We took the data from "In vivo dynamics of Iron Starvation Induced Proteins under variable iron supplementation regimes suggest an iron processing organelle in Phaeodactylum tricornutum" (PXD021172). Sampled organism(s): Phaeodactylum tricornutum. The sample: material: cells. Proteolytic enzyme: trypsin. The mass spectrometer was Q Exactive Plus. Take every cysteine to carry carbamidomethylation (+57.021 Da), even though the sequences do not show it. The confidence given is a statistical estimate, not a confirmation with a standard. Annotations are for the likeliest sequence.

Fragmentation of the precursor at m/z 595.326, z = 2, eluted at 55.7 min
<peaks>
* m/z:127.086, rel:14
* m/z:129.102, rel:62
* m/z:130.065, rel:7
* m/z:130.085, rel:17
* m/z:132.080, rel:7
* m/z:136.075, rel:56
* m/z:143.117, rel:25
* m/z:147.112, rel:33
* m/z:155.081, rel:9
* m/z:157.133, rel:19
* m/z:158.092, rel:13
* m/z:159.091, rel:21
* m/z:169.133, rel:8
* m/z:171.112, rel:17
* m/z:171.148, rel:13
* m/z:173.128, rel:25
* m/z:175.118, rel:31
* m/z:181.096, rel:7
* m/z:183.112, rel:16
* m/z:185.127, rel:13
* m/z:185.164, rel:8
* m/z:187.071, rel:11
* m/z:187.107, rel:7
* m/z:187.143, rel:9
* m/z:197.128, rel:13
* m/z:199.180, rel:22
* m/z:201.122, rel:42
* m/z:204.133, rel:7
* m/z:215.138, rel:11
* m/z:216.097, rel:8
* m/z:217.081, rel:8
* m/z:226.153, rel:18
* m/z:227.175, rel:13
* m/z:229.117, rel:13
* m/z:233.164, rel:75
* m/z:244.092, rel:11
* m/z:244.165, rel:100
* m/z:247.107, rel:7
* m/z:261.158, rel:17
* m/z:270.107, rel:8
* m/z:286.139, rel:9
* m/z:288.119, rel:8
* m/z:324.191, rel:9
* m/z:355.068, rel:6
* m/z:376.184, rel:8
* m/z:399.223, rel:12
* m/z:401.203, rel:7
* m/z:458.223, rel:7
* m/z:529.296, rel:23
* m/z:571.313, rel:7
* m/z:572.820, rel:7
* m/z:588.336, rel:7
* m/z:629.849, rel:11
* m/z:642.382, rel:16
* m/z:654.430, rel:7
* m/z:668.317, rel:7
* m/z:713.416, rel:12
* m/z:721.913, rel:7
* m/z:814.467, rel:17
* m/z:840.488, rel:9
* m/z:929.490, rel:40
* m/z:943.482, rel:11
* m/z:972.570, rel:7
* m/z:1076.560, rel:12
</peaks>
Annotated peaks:
147.112 → y1
244.165 → y2
529.296 → y5
642.382 → y6
713.416 → y7
814.467 → y8
929.490 → y9
1076.560 → y10
261.158 → b2
376.184 → b3
129.102 → y1-H2O
130.085 → y1-NH3
226.153 → y2-H2O
399.223 → y8-NH3++
233.164 → a2
270.107 → int DTA-H2O
286.139 → int GLD
288.119 → int DTA
401.203 → int DTAL
What it could be: {"LFDTALGLDPK": 0.99}
Modified residues: none
Theoretical neutral mass: 1188.6390 Da
Precursor neutral mass: 1188.637 Da
Order not fixed by the main ion series: G7-D9